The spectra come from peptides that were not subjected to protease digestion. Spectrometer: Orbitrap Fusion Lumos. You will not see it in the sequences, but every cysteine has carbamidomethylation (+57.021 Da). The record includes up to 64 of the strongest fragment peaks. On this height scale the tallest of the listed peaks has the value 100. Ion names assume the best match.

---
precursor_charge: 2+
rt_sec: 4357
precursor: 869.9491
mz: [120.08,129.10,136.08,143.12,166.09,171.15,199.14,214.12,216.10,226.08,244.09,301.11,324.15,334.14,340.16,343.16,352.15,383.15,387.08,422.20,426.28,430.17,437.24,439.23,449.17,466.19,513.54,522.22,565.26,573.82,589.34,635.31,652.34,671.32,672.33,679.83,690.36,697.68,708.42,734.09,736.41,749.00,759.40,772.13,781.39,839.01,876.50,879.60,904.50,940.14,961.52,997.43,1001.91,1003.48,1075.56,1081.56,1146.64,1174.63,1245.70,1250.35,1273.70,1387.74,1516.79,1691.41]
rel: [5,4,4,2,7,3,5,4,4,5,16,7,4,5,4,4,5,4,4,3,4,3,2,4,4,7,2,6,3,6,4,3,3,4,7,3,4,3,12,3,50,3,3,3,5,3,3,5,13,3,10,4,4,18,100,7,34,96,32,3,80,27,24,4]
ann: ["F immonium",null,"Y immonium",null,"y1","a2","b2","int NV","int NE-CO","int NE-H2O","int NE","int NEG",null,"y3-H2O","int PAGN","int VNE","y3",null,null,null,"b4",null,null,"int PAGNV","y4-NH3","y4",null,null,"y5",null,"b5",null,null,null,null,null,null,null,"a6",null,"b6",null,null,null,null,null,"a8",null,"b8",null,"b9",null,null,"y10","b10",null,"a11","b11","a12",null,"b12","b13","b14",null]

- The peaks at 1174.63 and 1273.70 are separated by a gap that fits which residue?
  The interval measures 99.07 and matches valine (V), residue mass 99.07.

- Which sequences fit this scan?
  - VVARYFPAGNVVNEGF | very high, 99%

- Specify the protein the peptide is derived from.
  Golgi-associated plant pathogenesis-related protein 1 (GLIPR2, Q9H4G4, Homo sapiens), residues 129 to 144.

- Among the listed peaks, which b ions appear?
  b2, b4, b5, b6, b8, b9, b10, b11, b12, b13 and b14.